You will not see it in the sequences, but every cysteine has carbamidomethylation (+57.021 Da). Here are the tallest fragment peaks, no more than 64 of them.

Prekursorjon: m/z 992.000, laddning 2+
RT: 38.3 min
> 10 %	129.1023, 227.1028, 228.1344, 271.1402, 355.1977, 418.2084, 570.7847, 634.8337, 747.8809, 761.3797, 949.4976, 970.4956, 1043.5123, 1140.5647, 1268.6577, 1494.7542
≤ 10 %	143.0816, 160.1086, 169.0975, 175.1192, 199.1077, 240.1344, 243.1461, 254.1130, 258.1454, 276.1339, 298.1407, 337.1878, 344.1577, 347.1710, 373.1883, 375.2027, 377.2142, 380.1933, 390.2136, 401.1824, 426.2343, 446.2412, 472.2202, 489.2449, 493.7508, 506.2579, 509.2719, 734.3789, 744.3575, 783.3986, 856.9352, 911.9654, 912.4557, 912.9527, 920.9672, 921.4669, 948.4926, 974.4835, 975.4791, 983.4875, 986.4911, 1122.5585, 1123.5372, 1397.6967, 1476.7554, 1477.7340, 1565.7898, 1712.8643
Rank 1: (carb)-VQFAPEKPGPQPSAETTR
How sure: secure, 99%
Modifications: carbamylation on the N-terminus
Formula: C86H135N25O29
Calculated monoisotopic mass: 1981.9858 Da
Share of listed intensity explained: 88%
Protein match: Beta-arrestin-2 (ARRB2, P32121)
Measured neutral mass: 1981.985 Da
Peak assignments: b1 143.0816; int(AP) 169.0975; y1 175.1192; int(PE-CO) 199.1077; int(PE) 227.1028; int(EK-H2O) 240.1344; a2 243.1461; b2-NH3 254.1130; int(EK) 258.1454; b2 271.1402; int(QF) 276.1339; int(APE) 298.1407; int(PEK-H2O) 337.1878; int(QFA) 347.1710; int(PEK) 355.1977; y3 377.2142; int(PGPQ) 380.1933; a3 390.2136; b3-NH3 401.1824; b3 418.2084; int(APEK) 426.2343; b4-NH3 472.2202; b4 489.2449; y9++ 493.7508; y4 506.2579; int(PEKPG) 509.2719; y11++ 570.7847; y12++ 634.8337; y7-NH3 744.3575; y14++ 747.8809; y7 761.3797; y15++ 783.3986; y16++ 856.9352; y17-H2O++ 911.9654; y17-NH3++ 912.4557; y17-NH3++ isotope 912.9527; y17++ 920.9672; y17++ isotope 921.4669; precursor-NH3++ 983.4875; y9 986.4911; y10 1043.5123; y11-H2O 1122.5585; y11-NH3 1123.5372; y11 1140.5647; y12 1268.6577; y13 1397.6967; y14-H2O 1476.7554; b14 1477.7340; y14 1494.7542; y15 1565.7898; y16 1712.8643

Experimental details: Organism of origin: Homo sapiens. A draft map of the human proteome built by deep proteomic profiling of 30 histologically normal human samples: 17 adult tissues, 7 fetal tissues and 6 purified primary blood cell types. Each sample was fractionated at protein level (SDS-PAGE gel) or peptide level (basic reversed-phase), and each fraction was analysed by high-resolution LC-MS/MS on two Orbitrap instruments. The sample: clinical group: histologically normal; time: adult; material: CD4+ T cells; extract: basic reversed-phase peptide fractionation; method: basic reversed-phase fractionation, LTQ Orbitrap Elite; fraction: 16. Digestion of the proteins employed trypsin. The experiment used HCD for fragmentation.